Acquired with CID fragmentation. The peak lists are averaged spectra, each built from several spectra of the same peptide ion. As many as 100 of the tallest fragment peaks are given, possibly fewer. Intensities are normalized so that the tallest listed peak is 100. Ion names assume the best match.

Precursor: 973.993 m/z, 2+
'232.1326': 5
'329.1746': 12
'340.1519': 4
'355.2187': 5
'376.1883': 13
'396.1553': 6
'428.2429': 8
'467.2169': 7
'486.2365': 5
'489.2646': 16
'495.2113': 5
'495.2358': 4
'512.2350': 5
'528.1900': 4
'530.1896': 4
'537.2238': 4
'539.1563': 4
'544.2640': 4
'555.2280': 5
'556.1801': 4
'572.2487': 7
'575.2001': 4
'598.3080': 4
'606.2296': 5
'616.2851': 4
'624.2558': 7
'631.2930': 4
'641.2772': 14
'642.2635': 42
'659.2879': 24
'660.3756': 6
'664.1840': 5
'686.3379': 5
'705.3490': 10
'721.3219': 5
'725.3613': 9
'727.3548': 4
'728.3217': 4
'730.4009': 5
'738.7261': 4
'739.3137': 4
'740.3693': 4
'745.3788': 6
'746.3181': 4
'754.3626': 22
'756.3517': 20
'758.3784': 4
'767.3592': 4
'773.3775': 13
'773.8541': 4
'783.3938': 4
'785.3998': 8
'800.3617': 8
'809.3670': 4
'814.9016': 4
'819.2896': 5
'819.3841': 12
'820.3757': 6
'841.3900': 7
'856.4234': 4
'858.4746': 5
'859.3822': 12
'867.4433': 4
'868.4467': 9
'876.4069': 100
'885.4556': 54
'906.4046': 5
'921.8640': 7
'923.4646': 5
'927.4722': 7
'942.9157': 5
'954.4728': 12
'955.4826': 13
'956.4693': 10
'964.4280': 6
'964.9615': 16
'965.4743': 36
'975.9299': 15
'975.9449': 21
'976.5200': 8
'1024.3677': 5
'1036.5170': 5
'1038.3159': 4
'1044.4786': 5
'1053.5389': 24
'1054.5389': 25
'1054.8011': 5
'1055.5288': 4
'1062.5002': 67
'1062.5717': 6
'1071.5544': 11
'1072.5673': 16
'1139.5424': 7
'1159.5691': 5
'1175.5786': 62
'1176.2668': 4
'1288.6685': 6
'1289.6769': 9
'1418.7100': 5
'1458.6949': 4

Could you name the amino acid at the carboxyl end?
R (arginine).

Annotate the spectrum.
232.1326: y(2) +GR
376.1883: y(4) +GS
489.2646: y(5) +I
705.3490: y(7) +TD
819.3841: y(8) +N
876.4069: y(9) +G
1062.5002: y(11) +SV
1175.5786: y(12) +L
1288.6685: y(13) +I
329.1746: b(3) +LSQ
659.2879: b(6) +SNE
885.4556: b(8) +IL
1071.5544: b(10) +SV
1458.6949: b(14)
859.3822: y(9)-NH3
1044.4786: y(11)-H2O
512.2350: b(5)-H2O
641.2772: b(6)-H2O
642.2635: b(6)-NH3
754.3626: b(7)-H2O
867.4433: b(8)-H2O
954.4728: b(9)-H2O
1053.5389: b(10)-H2O
1054.5389: b(10)-NH3
631.2930: a(6)
964.9615: prec-H2O^2
965.4743: prec-NH3^2
820.3757: y(8) M+1
955.4826: b(9)-H2O M+1
1055.5288: b(10)-NH3 M+1
1289.6769: y(13) M+1

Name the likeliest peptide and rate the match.
LSQSNEILSVGNTDIGSGR 0.99

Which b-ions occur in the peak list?
b3, b6, b8, b10 and b14.

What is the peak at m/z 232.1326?
At m/z 232.1326 the ion is y(2), which denotes the last 2 residues (GR), charge 1+.